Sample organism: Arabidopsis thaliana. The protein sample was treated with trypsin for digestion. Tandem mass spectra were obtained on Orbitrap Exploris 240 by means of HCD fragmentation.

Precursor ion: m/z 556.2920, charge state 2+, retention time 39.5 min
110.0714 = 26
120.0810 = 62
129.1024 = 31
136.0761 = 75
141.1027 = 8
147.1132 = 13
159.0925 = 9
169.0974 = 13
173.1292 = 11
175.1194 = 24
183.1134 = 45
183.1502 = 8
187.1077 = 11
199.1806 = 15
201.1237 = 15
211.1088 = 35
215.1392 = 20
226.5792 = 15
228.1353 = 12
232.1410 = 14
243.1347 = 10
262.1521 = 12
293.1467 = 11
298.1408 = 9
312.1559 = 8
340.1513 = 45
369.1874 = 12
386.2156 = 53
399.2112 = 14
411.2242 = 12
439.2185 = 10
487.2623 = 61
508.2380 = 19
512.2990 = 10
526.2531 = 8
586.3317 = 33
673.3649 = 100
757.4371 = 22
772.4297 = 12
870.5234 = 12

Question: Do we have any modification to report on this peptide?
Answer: Yes, the following: cyclisation to pyroglutamate on the N-terminus.

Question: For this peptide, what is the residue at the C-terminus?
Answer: Arginine (R)

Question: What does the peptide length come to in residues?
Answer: Residue count: 11.

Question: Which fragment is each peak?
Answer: 175.1194 y1 +R, 232.1410 y2 +G, 386.2156 y4 +PG, 487.2623 y5 +T, 586.3317 y6 +V, 673.3649 y7 +S, 772.4297 y8 +V, 211.1088 b2 +(-17.03)-QV, 340.1513 b3 +E, 439.2185 b4 +V, 526.2531 b5 +S, 369.1874 y4-17, 508.2380 b5-18, 183.1134 a2, 312.1559 a3, 411.2242 a4, 169.0974 int. VS-18, 173.1292 int. VT-28, 187.1077 int. VS, 201.1237 int. VT

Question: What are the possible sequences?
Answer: (-17.03)-QVEVSVTPGGR - 99%

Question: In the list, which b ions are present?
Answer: b2, b3, b4 and b5.

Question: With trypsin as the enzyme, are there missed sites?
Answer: Count: 0.

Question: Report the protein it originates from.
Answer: Protein ACTIVITY OF BC1 COMPLEX KINASE 8, chloroplastic (ABC1K8, Q93Y08), residues 156 to 166; it is shared, with other genes numbering 1.

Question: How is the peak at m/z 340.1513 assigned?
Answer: At m/z 340.1513: b3, corresponding to the first 3 residues (QVE), charge 1+.